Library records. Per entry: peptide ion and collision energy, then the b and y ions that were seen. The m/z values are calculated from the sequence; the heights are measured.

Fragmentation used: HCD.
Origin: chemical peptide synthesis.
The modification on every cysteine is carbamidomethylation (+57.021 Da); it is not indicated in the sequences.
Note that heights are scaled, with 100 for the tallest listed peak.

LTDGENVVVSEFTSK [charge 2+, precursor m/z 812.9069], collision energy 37
147.113: 17 [y1]
215.139: 27 [b2]
234.145: 52 [y2]
330.166: 6 [b3]
335.193: 67 [y3]
387.187: 5 [b4]
482.261: 72 [y4]
611.304: 27 [y5]
630.273: 7 [b6]
698.336: 100 [y6]
729.341: 8 [b7]
797.404: 77 [y7]
828.410: 2 [b8]
896.472: 87 [y8]
995.541: 19 [y9]
1109.584: 19 [y10]
1238.626: 3 [y11]
1295.648: 6 [y12]
1410.675: 7 [y13]
1511.722: 1 [y14]

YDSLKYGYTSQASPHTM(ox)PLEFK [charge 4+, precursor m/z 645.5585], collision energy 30
147.113: 50 [y1]
279.098: 77 [b2]
294.181: 79 [y2]
366.130: 21 [b3]
423.224: 8 [y3]
509.755: 20 [y8²⁺]
558.281: 53 [y9²⁺]
601.797: 28 [y10²⁺]
607.309: 25 [b5]
633.361: 30 [y5]
637.316: 100 [y11²⁺]
701.007: 34 [y18³⁺]
701.345: 61 [y12²⁺]
744.861: 75 [y13²⁺]
767.712: 44 [y20³⁺]
770.372: 15 [b6]
780.396: 14 [y6]
795.385: 41 [y14²⁺]
806.055: 40 [y21³⁺]
827.393: 32 [b7]
881.444: 29 [y7]
905.427: 30 [y16²⁺]
986.959: 34 [y17²⁺]
990.457: 30 [b8]
1115.555: 29 [y9]
1202.587: 14 [y10]

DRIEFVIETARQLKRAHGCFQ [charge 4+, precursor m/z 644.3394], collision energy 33
147.076: 100 [y1]
257.635: 1 [b4²⁺]
272.135: 4 [b2]
294.145: 35 [y2]
331.169: 2 [b5²⁺]
380.703: 2 [b6²⁺]
385.219: 2 [b3]
437.245: 2 [b7²⁺]
454.175: 2 [y3]
511.197: 2 [y4]
514.262: 19 [b4]
524.944: 2 [y13³⁺]
605.653: 3 [y15³⁺]
619.355: 4 [b15³⁺]
622.819: 1 [y10²⁺]
638.676: 3 [y16³⁺]
643.034: 2 [b16³⁺]
648.256: 1 [y5]
661.330: 34 [b5]
665.859: 3 [b11²⁺]
688.720: 23 [b17³⁺]
700.870: 2 [y11²⁺]
707.727: 20 [b18³⁺]
729.889: 2 [b12²⁺]
736.389: 2 [y12²⁺]
760.399: 26 [b6]
761.071: 34 [b19³⁺]
768.407: 1 [y19³⁺]
786.431: 2 [b13²⁺]
786.912: 7 [y13²⁺]
810.094: 51 [b20³⁺]
850.478: 2 [b14²⁺]
851.434: 9 [y14²⁺]
873.483: 3 [b7]
907.976: 8 [y15²⁺]
1002.525: 3 [b8]

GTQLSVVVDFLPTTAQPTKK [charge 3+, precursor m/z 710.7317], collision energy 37
147.113: 15 [y1]
159.076: 9 [b2]
275.208: 4 [y2]
287.135: 15 [b3]
301.187: 3 [y5²⁺]
400.219: 3 [b4]
473.308: 41 [y4]
486.280: 16 [y9²⁺]
542.822: 4 [y10²⁺]
601.367: 4 [y5]
672.404: 5 [y6]
723.404: 6 [y13²⁺]
773.452: 12 [y7]
874.499: 12 [y8]
899.483: 2 [b9]
971.552: 100 [y9]
1084.636: 11 [y10]
1231.704: 10 [y11]
1346.731: 13 [y12]
1445.800: 8 [y13]

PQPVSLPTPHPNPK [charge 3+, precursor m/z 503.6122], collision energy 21
147.113: 1 [y1]
226.119: 42 [b2]
228.134: 1 [y4²⁺]
244.166: 1 [y2]
345.190: 6 [y6²⁺]
422.240: 1 [b4]
444.240: 4 [y8²⁺]
455.261: 3 [y4]
509.272: 2 [b5]
527.788: 1 [b10²⁺]
544.298: 4 [y10²⁺]
593.833: 1 [y11²⁺]
622.356: 4 [b6]
642.359: 100 [y12²⁺]
689.373: 7 [y6]
706.388: 1 [y13²⁺]
790.421: 1 [y7]
820.456: 1 [b8]
887.473: 12 [y8]
1087.589: 4 [y10]

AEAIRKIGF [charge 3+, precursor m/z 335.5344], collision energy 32
166.086: 100 [y1]
201.087: 20 [b2]
223.108: 52 [y2]
367.240: 8 [y6²⁺]
402.758: 41 [y7²⁺]
467.279: 14 [y8²⁺]
620.388: 26 [y5]
733.472: 21 [y6]

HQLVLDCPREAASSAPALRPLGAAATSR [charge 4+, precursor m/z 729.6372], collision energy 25
175.119: 4 [y1]
266.125: 37 [b2]
379.209: 9 [b3]
478.277: 6 [b4]
633.331: 2 [y7]
640.875: 5 [y13²⁺]
684.043: 4 [y21³⁺]
706.388: 14 [b6]
719.910: 3 [y15²⁺]
737.387: 51 [y22³⁺]
763.426: 2 [y16²⁺]
775.729: 10 [y23³⁺]
813.424: 18 [y24³⁺]
818.399: 4 [b15²⁺]
828.104: 2 [b24³⁺]
843.468: 8 [y9]
846.447: 39 [y25³⁺]
884.141: 100 [y26³⁺]
885.466: 5 [b26³⁺]
902.444: 3 [b17²⁺]
926.828: 42 [y27³⁺]
963.472: 3 [b8]

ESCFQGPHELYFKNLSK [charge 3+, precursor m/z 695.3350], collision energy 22
147.113: 4 [y1]
217.082: 16 [b2]
377.113: 5 [b3]
571.316: 7 [y9²⁺]
639.846: 5 [y10²⁺]
688.372: 18 [y11²⁺]
716.883: 100 [y12²⁺]
780.912: 44 [y13²⁺]
854.446: 60 [y14²⁺]
899.499: 5 [y7]
934.462: 52 [y15²⁺]

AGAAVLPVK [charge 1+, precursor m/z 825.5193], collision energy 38
129.066: 5 [b2]
147.113: 33 [y1]
200.103: 58 [b3]
246.181: 19 [y2]
271.140: 100 [b4]
343.234: 73 [y3]
370.208: 30 [b5]
456.318: 17 [y4]
483.293: 2 [b6]

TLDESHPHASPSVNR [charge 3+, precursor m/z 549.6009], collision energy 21
215.139: 19 [b2]
286.661: 2 [y5²⁺]
330.166: 3 [b3]
434.225: 1 [y8²⁺]
459.209: 2 [b4]
459.209: 2 [b8²⁺]
482.752: 8 [y9²⁺]
494.728: 2 [b9²⁺]
538.244: 5 [b10²⁺]
546.241: 1 [b5]
551.281: 2 [y10²⁺]
572.315: 4 [y5]
594.797: 5 [y11²⁺]
659.318: 8 [y12²⁺]
683.299: 2 [b6]
716.832: 100 [y13²⁺]
730.384: 1 [y7]
773.374: 3 [y14²⁺]
964.496: 1 [y9]
1075.480: 1 [b10]